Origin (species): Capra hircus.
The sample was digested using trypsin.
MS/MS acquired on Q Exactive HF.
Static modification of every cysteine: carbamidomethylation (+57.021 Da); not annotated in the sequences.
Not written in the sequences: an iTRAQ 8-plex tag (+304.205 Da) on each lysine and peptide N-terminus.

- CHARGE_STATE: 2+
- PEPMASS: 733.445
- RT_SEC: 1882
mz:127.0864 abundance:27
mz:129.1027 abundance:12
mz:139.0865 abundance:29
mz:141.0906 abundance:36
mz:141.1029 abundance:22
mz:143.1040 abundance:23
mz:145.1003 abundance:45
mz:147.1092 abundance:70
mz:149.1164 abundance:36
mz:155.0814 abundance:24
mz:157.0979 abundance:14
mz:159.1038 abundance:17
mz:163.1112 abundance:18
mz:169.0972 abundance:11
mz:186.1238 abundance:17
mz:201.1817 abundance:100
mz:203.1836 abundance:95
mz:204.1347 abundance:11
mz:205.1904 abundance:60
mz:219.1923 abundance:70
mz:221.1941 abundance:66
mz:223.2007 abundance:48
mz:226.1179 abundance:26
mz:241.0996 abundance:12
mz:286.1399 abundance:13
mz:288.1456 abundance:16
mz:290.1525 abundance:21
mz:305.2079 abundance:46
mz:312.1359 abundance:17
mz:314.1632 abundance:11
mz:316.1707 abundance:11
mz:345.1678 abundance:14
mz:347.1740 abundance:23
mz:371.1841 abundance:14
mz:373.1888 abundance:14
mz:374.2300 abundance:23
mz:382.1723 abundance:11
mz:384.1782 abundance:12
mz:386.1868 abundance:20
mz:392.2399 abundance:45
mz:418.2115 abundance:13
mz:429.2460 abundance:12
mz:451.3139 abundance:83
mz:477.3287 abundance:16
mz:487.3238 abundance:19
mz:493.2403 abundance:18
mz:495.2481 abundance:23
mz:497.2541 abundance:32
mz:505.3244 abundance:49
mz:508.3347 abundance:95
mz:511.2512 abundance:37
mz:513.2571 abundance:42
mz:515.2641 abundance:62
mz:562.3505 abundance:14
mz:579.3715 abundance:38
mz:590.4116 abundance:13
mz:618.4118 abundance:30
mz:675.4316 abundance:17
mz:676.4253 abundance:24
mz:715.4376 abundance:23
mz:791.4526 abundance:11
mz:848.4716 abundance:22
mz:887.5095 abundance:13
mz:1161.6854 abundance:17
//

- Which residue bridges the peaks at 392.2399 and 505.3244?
  A gap of 113.0845 fits leucine or isoleucine (L/I), residue mass 113.0841.

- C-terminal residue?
  The residue is lysine (K).

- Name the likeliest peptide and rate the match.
  SLIGPDQK (prob. 0.98)

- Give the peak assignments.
  305.2079 (intact tag) | 392.2399 (b(1)) | 451.3139 (y(1)) | 477.3287 (a(2)) | 505.3244 (b(2)) | 562.3505 (y(2)-NH3) | 579.3715 (y(2)) | 590.4116 (a(3)) | 618.4118 (b(3)) | 675.4316 (b(4)) | 791.4526 (y(4)) | 848.4716 (y(5)) | 887.5095 (b(6))